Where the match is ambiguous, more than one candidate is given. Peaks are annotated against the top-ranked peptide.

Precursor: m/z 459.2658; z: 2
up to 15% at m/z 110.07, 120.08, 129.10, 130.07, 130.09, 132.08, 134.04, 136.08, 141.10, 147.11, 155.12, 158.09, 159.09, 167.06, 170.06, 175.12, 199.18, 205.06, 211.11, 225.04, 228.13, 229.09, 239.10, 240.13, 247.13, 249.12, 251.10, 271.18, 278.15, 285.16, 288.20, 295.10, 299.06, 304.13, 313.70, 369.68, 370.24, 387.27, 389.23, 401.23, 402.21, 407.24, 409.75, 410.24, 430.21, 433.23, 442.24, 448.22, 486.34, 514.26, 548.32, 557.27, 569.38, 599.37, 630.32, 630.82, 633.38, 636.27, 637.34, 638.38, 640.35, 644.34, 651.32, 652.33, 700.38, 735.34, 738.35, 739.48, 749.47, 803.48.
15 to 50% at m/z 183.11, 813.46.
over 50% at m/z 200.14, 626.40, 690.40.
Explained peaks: y1 175.12; y2 288.20; y3 387.27; y4 486.34; y5 633.38; y6 690.40; y7 803.48; b2 228.13; b3 285.16; y1-NH3 158.09; y2-NH3 271.18; y3-NH3 370.24; y5-CH4SO 569.38; y6-CH4SO 626.40; y7-CH4SO 739.48; b2-NH3 211.11; a2 200.14; int GM(+15.99) 205.06; int GM(+15.99)V 304.13
Best hit: NIGM(+15.99)VVIR (99%)
Mods: oxidation on M4
Formula: C39H72N12O11S
Monoisotopic mass: 916.5164 Da
Mass error: +0.7 ppm
Protein match: Small nuclear ribonucleoprotein G (SNRPG, P62308)
Precursor neutral mass: 916.517 Da
Order not fixed by the main ion series: none

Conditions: The sample was prepared from Homo sapiens. For these spectra the fragmentation method was HCD.